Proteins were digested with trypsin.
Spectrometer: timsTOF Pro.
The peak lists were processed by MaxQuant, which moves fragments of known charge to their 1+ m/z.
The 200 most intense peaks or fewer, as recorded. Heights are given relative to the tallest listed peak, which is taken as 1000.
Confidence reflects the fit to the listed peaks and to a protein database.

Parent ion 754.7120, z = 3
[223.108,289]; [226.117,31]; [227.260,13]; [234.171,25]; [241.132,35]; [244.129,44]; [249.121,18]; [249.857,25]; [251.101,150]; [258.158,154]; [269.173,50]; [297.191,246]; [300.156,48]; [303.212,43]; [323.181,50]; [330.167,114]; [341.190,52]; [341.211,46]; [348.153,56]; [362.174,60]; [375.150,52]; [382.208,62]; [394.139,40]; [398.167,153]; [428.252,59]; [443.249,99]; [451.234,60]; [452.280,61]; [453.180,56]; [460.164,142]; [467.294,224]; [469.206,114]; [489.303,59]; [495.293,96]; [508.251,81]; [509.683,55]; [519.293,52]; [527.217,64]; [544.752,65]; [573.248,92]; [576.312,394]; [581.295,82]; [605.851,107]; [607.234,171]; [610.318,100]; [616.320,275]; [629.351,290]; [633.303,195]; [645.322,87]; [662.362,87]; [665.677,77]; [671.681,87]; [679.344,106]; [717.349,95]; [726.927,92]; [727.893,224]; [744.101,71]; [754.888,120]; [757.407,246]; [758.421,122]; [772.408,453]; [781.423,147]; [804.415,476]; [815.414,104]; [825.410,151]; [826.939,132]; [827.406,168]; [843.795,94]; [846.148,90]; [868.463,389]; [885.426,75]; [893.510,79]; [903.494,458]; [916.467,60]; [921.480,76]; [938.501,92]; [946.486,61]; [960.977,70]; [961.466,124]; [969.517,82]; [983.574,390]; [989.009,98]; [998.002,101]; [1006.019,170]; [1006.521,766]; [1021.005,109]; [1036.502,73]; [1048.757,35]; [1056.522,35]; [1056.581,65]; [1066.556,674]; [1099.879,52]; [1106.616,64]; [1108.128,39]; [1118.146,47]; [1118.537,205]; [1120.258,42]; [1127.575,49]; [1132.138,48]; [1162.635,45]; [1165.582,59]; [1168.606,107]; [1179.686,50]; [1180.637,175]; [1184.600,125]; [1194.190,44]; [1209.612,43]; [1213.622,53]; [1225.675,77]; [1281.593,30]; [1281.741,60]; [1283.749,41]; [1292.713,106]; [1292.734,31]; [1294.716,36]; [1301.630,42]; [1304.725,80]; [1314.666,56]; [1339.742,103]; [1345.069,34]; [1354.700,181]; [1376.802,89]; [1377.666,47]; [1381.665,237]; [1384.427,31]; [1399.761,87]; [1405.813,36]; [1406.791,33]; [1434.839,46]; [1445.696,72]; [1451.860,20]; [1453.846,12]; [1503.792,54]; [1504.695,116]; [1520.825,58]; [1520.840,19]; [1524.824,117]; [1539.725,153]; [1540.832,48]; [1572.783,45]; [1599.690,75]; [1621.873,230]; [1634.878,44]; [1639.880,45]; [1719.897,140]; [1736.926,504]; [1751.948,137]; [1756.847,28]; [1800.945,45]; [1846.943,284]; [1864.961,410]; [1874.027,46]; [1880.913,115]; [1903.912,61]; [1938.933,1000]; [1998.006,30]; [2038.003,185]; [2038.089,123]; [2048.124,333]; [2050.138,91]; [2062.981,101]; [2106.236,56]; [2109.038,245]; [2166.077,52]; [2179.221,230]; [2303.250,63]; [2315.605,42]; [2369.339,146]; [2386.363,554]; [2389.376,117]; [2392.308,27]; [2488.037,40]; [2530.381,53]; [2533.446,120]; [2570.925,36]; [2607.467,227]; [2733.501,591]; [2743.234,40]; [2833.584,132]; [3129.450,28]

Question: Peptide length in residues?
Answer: 19 residues long.

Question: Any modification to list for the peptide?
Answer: No.

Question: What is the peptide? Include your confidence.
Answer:
#1 SYFENTDILIYVIDSADRK | 0.99

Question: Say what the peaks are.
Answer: y17^2 1006.521; y9 1066.556; y7 804.415; y8 903.494; y16 1864.961; y5 576.312; y15^2 868.463; a2 223.108; y16-18 1846.943; y14 1621.873; b3 398.167; b2 251.101; int ENTD 460.164; int TDI 330.167; y11 1292.713; y17-17^2 998.002; y8-18^2 443.249; b4 527.217; int LIYV 489.303; y13 1520.825; y13-17 1503.792; y2 303.212; y12 1405.813; b15-17 1756.847

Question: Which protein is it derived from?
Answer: ADP-ribosylation factor-like protein 3 (Arl3, Q9WUL7), residues 80 to 98.

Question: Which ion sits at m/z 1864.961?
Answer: The peak at m/z 1864.961 is assigned to y16, which represents the last 16 residues (ENTDILIYVIDSADRK), charge 1+.

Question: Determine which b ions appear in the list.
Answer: b2, b3 and b4.